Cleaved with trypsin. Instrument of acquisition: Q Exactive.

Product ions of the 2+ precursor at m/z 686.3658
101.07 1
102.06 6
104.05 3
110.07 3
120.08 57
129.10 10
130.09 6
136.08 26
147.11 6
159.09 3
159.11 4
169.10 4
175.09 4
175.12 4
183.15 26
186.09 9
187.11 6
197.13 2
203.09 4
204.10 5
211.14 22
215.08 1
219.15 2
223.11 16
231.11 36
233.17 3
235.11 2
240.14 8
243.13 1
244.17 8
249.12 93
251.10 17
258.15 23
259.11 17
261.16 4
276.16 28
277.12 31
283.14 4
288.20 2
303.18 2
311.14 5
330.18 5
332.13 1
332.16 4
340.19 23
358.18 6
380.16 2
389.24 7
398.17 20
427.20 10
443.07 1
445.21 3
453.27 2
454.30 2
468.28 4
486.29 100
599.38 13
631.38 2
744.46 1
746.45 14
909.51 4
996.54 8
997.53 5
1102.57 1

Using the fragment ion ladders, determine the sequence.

The precursor at m/z 686.3658 with charge 2+ has a neutral mass of 1370.717 Da.

In the y series, reading runs from the C-terminus and begins at water plus a proton (19.018):
y1 147.11: +128.09 = K
y2 276.16: +129.05 = E
y3 389.24: +113.08 = L/I
y4 486.29: +97.05 = P
y5 599.38: +113.09 = L/I
y6 746.45: +147.07 = F
y7 909.51: +163.06 = Y
y8 996.54: +87.03 = S
From the last y ion up to MH+: 375.18 = an unassigned stretch

That gives [gap 375.18]SYFLPLEK; these steps do not settle the rest. Each L may be isoleucine.

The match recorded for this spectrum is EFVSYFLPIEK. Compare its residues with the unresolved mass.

375.18 Da is EFV, whose residues add up to 375.179.
Its calculated mass is 1370.712 Da, and the precursor gives 1370.717.

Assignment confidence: high
Fragment ions: 486.29 -> y4 | 249.12 -> a2 | 120.08 -> F immonium | 277.12 -> b2 | 276.16 -> y2 | 183.15 -> LP-CO internal | 136.08 -> Y immonium | 340.19 -> PIE internal | 258.15 -> y2-H2O | 211.14 -> LP internal | 398.17 -> SYF internal | 259.11 -> b2-H2O | 251.10 -> SY internal | 223.11 -> SY-CO internal | 746.45 -> y6 | 599.38 -> y5 | 129.10 -> y1-H2O | 996.54 -> y8 | 389.24 -> y3 | 147.11 -> y1 | 102.06 -> a1 | 187.11 -> VS internal | 130.09 -> y1-NH3 | 358.18 -> b3-H2O | 311.14 -> YF internal | 169.10 -> VS-H2O internal | 283.14 -> YF-CO internal | 261.16 -> FL internal | 159.11 -> VS-CO internal | 468.28 -> y4-H2O | 909.51 -> y7 | 445.21 -> b4-H2O | 233.17 -> FL-CO internal | 453.27 -> LPIE internal | 243.13 -> IE internal